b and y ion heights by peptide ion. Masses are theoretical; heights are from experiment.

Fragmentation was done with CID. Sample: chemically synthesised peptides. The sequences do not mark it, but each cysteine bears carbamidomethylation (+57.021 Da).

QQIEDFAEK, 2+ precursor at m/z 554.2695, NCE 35
```
'257.12','50' b2
'276.16','80' y2
'347.19','180' y3
'370.21','20' b3
'426.21','250' y7++
'490.24','10' y8++
'494.26','330' y4
'609.29','719' y5
'614.28','40' b5
'738.33','999' y6
'851.41','509' y7
```

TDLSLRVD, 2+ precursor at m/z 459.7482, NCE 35
```
'134.04','17' y1
'217.08','362' b2
'233.11','155' y2
'330.17','241' b3
'343.70','86' b6++
'351.71','138' y6++
'389.21','276' y3
'393.23','413' b7++
'417.20','172' b4
'502.30','396' y4
'530.28','69' b5
'589.33','844' y5
'686.38','258' b6
'702.41','999' y6
'785.45','155' b7
'817.44','52' y7
```

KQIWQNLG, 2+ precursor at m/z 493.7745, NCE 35
```
'189.12','20' y2
'257.16','10' b2
'303.17','40' y3
'370.24','190' b3
'399.72','90' b6++
'431.22','80' y4
'456.26','999' b7++
'556.32','100' b4
'617.30','160' y5
'684.38','90' b5
'730.39','20' y6
'798.43','140' b6
```

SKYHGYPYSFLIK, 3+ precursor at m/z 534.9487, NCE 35
```
'216.13','20' b2
'258.63','20' b4++
'260.20','30' y2
'260.68','30' y4++
'287.14','20' b5++
'304.19','20' y5++
'368.67','759' b6++
'373.28','110' y3
'417.20','90' b7++
'434.25','999' y7++
'498.73','180' b8++
'515.78','80' y8++
'516.26','260' b4
'520.35','50' y4
'542.25','10' b9++
'573.28','60' b5
'607.38','270' y5
'612.82','50' y10++
'615.78','70' b10++
'672.32','190' b11++
'694.36','270' y11++
'728.87','120' b12++
'736.34','519' b6
'758.40','10' y12++
'770.44','150' y6
'867.50','649' y7
'1087.58','40' y9
```

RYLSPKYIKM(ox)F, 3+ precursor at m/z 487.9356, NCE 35
```
'166.09','176' y1
'313.12','294' y2
'359.19','235' y5++
'373.22','59' b6++
'423.23','59' y6++
'433.26','646' b3
'441.22','294' y3
'454.75','353' b7++
'471.76','235' y7++
'511.30','235' b8++
'520.29','823' b4
'554.30','294' y4
'575.34','999' b9++
'617.34','118' b5
'648.86','176' b10++
'653.35','176' y10++
'717.36','470' y5
'745.44','235' b6
'1021.58','59' b8
```

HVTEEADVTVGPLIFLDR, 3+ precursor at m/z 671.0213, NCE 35
```
'290.15','29' y2
'338.18','14' b3
'388.74','14' y6++
'391.67','29' b7++
'403.23','72' y3
'437.26','290' y7++
'441.20','130' b8++
'465.77','203' y8++
'467.22','29' b4
'491.73','232' b9++
'515.31','101' y9++
'541.26','261' b10++
'550.30','333' y4
'565.83','188' y10++
'569.77','970' b11++
'596.27','87' b5
'615.37','87' y11++
'618.30','72' b12++
'663.38','130' y5
'708.40','29' y13++
'731.38','536' b14++
'772.92','43' y14++
'776.47','72' y6
'782.33','116' b7
'804.92','217' b15++
'837.44','58' y15++
'861.46','116' b16++
'873.52','753' y7
'881.40','217' b8
'887.96','29' y16++
'918.97','58' b17++
'930.54','999' y8
'937.50','29' y17++
'982.45','130' b9
'1029.61','101' y9
'1081.52','101' b10
'1130.66','58' y10
'1138.54','145' b11
```

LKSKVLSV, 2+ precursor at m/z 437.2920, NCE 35
```
'205.12','100' y2
'242.19','210' b2
'318.20','20' y3
'329.22','20' b3
'335.24','10' b6++
'378.75','130' b7++
'380.75','220' y7++
'417.27','10' y4
'457.31','20' b4
'545.37','40' y5
'556.38','40' b5
'632.40','999' y6
'669.47','140' b6
'756.50','60' b7
'760.49','30' y7
```

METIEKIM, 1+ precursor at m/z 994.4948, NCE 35
```
'362.14','30' b3
'391.24','40' y3
'475.22','30' b4
'520.28','30' y4
'604.26','120' b5
'732.36','150' b6
'734.41','50' y6
'845.44','999' b7
'863.45','20' y7
```

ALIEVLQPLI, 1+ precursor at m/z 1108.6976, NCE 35
```
'342.24','50' y3
'427.26','70' b4
'470.30','80' y4
'526.32','360' b5
'583.38','40' y5
'639.41','569' b6
'682.45','20' y6
'767.47','999' b7
'811.49','30' y7
'864.52','120' b8
'924.58','20' y8
'977.60','400' b9
```

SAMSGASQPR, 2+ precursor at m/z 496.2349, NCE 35
```
'159.08','30' b2
'175.12','30' y1
'272.17','330' y2
'290.12','50' b3
'377.15','240' b4
'400.23','130' y3
'417.20','819' y8++
'434.17','90' b5
'452.72','80' y9++
'487.26','999' y4
'505.21','90' b6
'558.30','140' y5
'592.24','50' b7
'615.32','539' y6
'702.35','480' y7
'720.30','180' b8
'833.39','90' y8
```

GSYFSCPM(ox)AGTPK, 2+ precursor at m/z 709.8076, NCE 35
```
'244.17','250' y2
'308.12','100' b3
'345.21','100' y3
'359.18','20' y7++
'402.23','90' y4
'439.20','40' y8++
'455.19','170' b4
'473.27','110' y5
'482.71','20' y9++
'542.22','160' b5
'556.25','310' y10++
'620.31','40' y6
'637.78','410' y11++
'681.30','30' y12++
'702.26','210' b6
'717.36','649' y7
'799.31','10' b7
'877.39','639' y8
'946.34','190' b8
'964.42','999' y9
'1017.38','100' b9
'1074.40','90' b10
'1111.49','240' y10
'1175.45','400' b11
```